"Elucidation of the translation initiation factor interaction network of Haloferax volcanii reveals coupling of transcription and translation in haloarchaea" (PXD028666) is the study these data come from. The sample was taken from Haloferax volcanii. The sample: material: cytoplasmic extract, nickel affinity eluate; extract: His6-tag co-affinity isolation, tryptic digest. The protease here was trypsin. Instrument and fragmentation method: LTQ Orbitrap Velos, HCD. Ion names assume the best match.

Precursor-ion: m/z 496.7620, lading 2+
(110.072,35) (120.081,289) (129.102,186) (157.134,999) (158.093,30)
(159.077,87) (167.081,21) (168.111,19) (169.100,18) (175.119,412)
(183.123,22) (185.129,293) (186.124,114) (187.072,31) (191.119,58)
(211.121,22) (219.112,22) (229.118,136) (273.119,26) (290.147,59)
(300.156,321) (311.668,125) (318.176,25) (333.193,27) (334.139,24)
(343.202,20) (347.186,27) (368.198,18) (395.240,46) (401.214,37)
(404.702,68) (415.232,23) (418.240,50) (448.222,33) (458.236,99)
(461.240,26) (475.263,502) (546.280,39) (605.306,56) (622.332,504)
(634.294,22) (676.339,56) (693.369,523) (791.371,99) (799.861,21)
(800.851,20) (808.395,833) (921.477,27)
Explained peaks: a_2 157.134 | y_7 808.395 | y_6 693.369 | y_5 622.332 | y_4 475.263 | y_1 175.119 | b_3 300.156 | b_2 185.129 | F immonium 120.081 | internal LD 229.118 | y_5++ 311.668 | internal GK 186.124 | y_7-NH3 791.371 | y_4-NH3 458.236 | internal DA-CO 159.077 | y_7++ 404.702 | y_2 290.147 | internal AF-CO 191.119 | y_6-NH3 676.339 | y_5-NH3 605.306 | y_3 418.240 | y_3-NH3 401.214 | internal FGKD 448.222 | internal DA 187.072 | y_1-NH3 158.093 | y_8 921.477 | internal FGK 333.193 | y_6++ 347.186 | y_2-NH3 273.119 | y_8++ 461.240 | internal DAF 334.139 | internal AF 219.112
Proposed sequence: ALDAFGKDR [high]
Precursor error: +0.8 ppm
Matched intensity: 91%
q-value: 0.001
Organism: Haloferax volcanii
Measured neutral mass: 991.509 Da